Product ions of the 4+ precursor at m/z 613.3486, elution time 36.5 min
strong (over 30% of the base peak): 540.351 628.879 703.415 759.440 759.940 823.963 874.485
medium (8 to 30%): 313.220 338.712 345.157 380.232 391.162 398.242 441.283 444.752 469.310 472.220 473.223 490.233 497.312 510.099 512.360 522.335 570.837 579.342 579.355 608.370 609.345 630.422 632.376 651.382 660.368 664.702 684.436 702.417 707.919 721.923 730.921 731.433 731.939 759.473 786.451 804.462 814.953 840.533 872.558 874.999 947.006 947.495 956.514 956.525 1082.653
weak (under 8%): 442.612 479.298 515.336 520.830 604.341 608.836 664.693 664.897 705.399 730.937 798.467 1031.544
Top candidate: AKLGAVYTEGGFVEGVNKKLSLLG
Conf.: confident, 99%
Monoisotopic mass: 2449.3581 Da
Precursor mass error: +2.9 ppm
Intensity explained: 61%
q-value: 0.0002
From protein: Bile salt-activated lipase (Cel, Q64285)
Residues: 21-44
Neutral mass: 2449.365 Da
Order not fixed by the main ion series: A1-L3, G4-A5, V13-V16, N17-K18, K19-G24
Ions assigned: b3 (313.22), int(EGGF) (391.16), b5 (441.28), a6 (512.36), b6 (540.35), y11-NH3^2+ (570.84), y12^2+ (628.88), y6 (630.42), y13^2+ (702.42), b7 (703.42), y14-H2O^2+ (721.92), y14^2+ (730.92), y15^2+ (759.44), y15^2+ M+1 (759.94), b8-H2O (786.45), b8 (804.46), y16-H2O^2+ (814.95), y16^2+ (823.96), y8 (872.56), y17^2+ (874.49), y18-H2O^2+ (947.01), y18-NH3^2+ (947.50)

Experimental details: Biological source: Mus musculus. Experimental condition: material: pancreas; extract: endogenous peptide extract. No digest: the peptides were measured without adding a protease. What were the spectra measured on? timsTOF HT.